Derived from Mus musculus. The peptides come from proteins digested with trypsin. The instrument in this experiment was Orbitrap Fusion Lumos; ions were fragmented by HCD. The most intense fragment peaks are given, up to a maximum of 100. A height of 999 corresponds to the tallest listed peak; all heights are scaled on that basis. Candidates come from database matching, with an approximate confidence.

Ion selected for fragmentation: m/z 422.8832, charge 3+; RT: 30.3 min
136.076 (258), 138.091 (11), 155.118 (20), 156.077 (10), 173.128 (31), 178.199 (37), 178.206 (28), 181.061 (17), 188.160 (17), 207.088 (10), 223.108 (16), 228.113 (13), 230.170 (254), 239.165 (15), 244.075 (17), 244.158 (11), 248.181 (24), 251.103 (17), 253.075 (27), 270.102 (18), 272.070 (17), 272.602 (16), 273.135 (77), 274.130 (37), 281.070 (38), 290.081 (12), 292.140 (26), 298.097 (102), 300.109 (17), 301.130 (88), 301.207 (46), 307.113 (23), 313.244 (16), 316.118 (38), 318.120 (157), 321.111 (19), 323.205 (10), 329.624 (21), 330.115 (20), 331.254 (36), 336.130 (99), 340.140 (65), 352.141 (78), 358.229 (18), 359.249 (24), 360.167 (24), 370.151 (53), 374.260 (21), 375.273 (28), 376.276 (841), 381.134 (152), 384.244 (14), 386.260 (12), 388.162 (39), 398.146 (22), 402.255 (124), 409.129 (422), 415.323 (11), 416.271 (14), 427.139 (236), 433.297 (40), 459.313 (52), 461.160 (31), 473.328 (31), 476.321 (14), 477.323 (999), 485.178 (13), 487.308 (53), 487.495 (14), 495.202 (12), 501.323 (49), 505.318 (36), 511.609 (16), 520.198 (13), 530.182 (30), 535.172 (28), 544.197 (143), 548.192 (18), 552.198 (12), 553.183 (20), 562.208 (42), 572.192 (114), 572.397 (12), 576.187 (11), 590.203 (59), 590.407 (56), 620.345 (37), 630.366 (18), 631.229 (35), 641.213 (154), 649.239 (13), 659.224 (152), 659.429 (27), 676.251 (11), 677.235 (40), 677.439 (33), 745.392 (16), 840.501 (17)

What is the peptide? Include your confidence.
EC[Carbamidomethyl]HYSITK[TMT6plex]
Estimated confidence: firm, 99%
Other candidates: n/a

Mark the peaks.
376.276: y1 +K[TMT6plex], 477.323: y2 +T, 239.165: y2^2+, 590.407: y3 +I, 677.439: y4 +S, 840.501: y5 +Y, 290.081: b2 +EC[Carbamidomethyl], 427.139: b3 +H, 590.203: b4 +Y, 677.235: b5 +S, 359.249: y1-NH3, 459.313: y2-H2O, 572.397: y3-H2O, 659.429: y4-H2O, 272.070: b2-H2O, 409.129: b3-H2O, 572.192: b4-H2O, 659.224: b5-H2O, 330.115: b5-H2O^2+, 562.208: a4, 649.239: a5, 223.108: internal-YS-CO, 251.103: internal-YS, 270.102: internal-C[Carbamidomethyl]H-CO, 273.135: internal-HY-CO, 298.097: internal-C[Carbamidomethyl]H, 301.130: internal-HY, 370.151: internal-HYS-H2O, 388.162: internal-HYS, 461.160: internal-C[Carbamidomethyl]HY, 548.192: internal-C[Carbamidomethyl]HYS, 136.076: Y immonium, 230.170: tag ion

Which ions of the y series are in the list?
y1, y2, y3, y4 and y5.

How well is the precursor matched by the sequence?
Compared with the calculated m/z (422.8832), the error amounts to 0.0 ppm.

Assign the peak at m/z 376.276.
Assignment for m/z 376.276: y1, i.e. the last residue (K), charge 1+.

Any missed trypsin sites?
The peptide contains none.